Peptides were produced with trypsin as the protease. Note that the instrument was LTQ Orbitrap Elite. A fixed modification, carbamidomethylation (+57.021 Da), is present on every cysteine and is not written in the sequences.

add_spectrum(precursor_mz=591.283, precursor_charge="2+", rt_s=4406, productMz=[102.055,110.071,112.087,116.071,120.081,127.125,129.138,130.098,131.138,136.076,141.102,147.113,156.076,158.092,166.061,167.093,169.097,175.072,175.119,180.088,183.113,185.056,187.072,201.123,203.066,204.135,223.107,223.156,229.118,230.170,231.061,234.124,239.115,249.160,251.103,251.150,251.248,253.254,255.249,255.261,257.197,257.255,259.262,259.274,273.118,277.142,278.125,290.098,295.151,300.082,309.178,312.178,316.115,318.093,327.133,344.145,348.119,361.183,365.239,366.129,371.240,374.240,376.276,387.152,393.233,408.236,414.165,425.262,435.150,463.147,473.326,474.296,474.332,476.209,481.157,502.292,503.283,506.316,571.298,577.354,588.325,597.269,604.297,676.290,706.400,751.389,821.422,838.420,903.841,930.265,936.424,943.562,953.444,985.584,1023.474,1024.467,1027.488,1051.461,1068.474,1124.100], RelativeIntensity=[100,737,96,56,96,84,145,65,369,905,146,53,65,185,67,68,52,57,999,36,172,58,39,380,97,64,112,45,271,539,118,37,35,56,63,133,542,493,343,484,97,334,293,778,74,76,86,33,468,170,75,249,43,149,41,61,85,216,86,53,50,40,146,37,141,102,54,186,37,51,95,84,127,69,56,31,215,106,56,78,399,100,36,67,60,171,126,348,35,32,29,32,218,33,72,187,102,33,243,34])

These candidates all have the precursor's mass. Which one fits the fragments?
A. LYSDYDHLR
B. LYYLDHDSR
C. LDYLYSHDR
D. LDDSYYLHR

D fits best. b and y ions that find a matching peak: 3 for A, 2 for B, 4 for C and 10 for D.

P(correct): 0.99
Peak annotations: {"y1": 175.119, "y2": 312.178, "y3": 425.262, "y4": 588.325, "y5": 751.389, "y6": 838.420, "y7": 953.444, "y8": 1068.474, "b2": 229.118, "b3": 344.145, "y1-NH3": 158.092, "y2-NH3": 295.151, "y3-NH3": 408.236, "y4-NH3": 571.298, "y7-NH3": 936.424, "a2": 201.123, "internal DDS-H2O": 300.082, "internal DDS": 318.093, "internal DSY-H2O": 348.119, "internal DSY": 366.129, "internal SYY": 414.165, "internal DDSY": 481.157, "immonium H": 110.071, "immonium R-NH3": 112.087, "immonium Y": 136.076}